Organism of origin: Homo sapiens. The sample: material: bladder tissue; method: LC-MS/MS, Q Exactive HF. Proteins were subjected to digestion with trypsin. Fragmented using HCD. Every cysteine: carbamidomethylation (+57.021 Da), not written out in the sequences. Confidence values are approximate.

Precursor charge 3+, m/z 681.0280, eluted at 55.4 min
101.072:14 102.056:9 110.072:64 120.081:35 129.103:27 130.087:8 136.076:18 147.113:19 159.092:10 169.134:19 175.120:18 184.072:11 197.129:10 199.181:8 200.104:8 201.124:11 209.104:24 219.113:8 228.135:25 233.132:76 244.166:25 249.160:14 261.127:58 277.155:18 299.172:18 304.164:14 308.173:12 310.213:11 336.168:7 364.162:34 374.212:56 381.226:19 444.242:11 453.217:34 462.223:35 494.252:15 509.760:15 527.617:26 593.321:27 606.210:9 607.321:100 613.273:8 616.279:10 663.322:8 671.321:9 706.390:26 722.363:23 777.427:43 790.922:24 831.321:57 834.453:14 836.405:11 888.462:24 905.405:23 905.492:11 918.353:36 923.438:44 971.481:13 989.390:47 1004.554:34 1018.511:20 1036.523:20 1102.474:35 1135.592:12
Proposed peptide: HAVWVENSIVQAVPEHPK via the M+1 peak, probability 90%
Backbone bonds with an ion: 15 of 17 | Protein's organism: Homo sapiens | Residues whose order the peaks leave open: H1-A2, P14-E15
Fragment annotation: 101.072 -> Q immonium, 102.056 -> E immonium, 110.072 -> H immonium, 129.103 -> y1-18, 130.087 -> y1-17, 147.113 -> y1, 159.092 -> W immonium, 169.134 -> internal-VP-28, 197.129 -> internal-VP, 200.104 -> internal-QA, 201.124 -> internal-SI, 209.104 -> b2, 228.135 -> internal-VQ, 244.166 -> y2, 299.172 -> internal-VQA, 304.164 -> y5(2+), 308.173 -> b3, 364.162 -> internal-PEH, 381.226 -> y3, 444.242 -> y8-18(2+), 453.217 -> b8-18(2+), 462.223 -> b8(2+), 494.252 -> b4, 509.760 -> b9-18(2+), 593.321 -> b5, 607.321 -> y5, 706.390 -> y6, 722.363 -> b6, 777.427 -> y7, 836.405 -> b7, 888.462 -> y8-17, 905.492 -> y8, 923.438 -> b8, 1004.554 -> y9, 1018.511 -> b9-18, 1036.523 -> b9, 1135.592 -> b10